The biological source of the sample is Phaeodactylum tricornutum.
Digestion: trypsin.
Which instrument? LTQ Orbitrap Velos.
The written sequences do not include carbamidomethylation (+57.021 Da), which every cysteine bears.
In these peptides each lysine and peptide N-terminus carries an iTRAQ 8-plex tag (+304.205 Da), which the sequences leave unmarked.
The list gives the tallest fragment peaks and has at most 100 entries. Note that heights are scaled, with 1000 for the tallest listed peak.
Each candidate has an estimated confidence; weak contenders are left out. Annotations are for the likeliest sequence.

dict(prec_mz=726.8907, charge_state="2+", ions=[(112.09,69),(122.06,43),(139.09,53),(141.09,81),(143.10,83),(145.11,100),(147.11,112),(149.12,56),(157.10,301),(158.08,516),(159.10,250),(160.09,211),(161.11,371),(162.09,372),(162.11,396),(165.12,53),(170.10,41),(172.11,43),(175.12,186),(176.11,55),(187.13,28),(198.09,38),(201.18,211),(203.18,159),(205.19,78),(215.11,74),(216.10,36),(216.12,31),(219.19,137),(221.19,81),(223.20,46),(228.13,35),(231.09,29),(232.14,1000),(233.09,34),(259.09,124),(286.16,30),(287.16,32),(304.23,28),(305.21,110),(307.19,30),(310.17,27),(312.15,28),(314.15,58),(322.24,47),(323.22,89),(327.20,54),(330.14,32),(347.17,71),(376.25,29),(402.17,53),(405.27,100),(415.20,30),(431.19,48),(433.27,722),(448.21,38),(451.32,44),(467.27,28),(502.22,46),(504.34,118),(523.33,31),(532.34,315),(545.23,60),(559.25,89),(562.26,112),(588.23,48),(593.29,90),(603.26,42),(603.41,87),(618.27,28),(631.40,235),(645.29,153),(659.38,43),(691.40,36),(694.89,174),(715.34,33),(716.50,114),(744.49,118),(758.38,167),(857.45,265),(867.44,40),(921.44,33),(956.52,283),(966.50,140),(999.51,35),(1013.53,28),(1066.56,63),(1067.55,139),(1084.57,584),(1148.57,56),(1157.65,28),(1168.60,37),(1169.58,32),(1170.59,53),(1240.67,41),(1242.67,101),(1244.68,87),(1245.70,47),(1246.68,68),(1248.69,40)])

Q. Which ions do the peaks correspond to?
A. {"y2": 232.14, "b1": 433.27, "b2": 532.34, "y9-CH4SO": 956.52, "y8-CH4SO": 857.45, "b3": 631.40, "y1": 175.12, "precursor-CH4SO²⁺": 694.89, "y7-CH4SO": 758.38, "y6-CH4SO": 645.29, "a2": 504.34, "b4": 744.49, "a4": 716.50, "y5": 562.26, "a1": 405.27, "a3": 603.41, "y2-NH3": 215.11, "y3": 347.17, "immonium R-NH3": 112.09, "y5-NH3": 545.23, "y4-NH3": 431.19, "y4": 448.21, "y8": 921.44, "y3-NH3": 330.14}

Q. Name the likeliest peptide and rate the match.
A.
#1 QVVIM[Oxidation]NTDGR (99%)

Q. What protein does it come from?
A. Uncharacterized protein (PTTT1_LOCUS5108, A0A8J9TE36), residues 10 to 19.

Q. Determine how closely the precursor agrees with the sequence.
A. Theoretical m/z = 726.8927, thus error = -2.8 ppm.

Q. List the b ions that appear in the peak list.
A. b1, b2, b3 and b4.